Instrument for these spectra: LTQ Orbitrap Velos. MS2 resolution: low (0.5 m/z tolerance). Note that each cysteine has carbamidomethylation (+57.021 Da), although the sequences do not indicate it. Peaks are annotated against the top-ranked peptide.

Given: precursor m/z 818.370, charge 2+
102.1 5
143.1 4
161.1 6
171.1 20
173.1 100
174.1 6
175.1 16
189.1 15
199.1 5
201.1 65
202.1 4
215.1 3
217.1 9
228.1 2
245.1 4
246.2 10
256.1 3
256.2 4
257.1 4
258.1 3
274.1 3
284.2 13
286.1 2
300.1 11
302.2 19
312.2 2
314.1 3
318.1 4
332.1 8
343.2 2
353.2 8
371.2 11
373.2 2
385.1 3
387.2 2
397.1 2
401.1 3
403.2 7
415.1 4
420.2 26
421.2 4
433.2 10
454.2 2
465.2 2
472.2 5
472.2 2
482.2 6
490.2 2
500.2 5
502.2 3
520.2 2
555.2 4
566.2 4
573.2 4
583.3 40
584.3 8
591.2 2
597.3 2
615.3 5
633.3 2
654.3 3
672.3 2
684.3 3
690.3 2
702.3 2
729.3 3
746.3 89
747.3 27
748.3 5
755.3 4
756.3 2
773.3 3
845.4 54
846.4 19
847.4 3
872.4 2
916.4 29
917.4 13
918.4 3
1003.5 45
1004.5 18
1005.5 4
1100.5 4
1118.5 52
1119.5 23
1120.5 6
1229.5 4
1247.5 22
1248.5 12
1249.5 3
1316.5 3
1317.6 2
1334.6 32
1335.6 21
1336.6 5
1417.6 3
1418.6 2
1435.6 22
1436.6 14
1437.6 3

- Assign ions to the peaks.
  175.1 y1; 371.2 b3-H2O; 490.2 a4; 500.2 b4-H2O; 502.2 y4-H3PO4; 583.3 y4-NH3; 584.3 y4-NH3 isotope; 729.3 y5-H2O; 872.4 b7-NH3; 1100.5 y8-H2O; 1118.5 y8; 1229.5 y9-H2O; 1247.5 y9; 1248.5 y9 isotope

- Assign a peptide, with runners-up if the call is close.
  [Acetyl]-FAKEIEEM[Oxidation]T[Phospho]FPR 98%

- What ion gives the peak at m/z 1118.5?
  Ion y8 is the peak at m/z 1118.5: the last 8 residues (IEEMTFPR), charge 1+.

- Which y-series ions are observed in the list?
  y1, y8 and y9.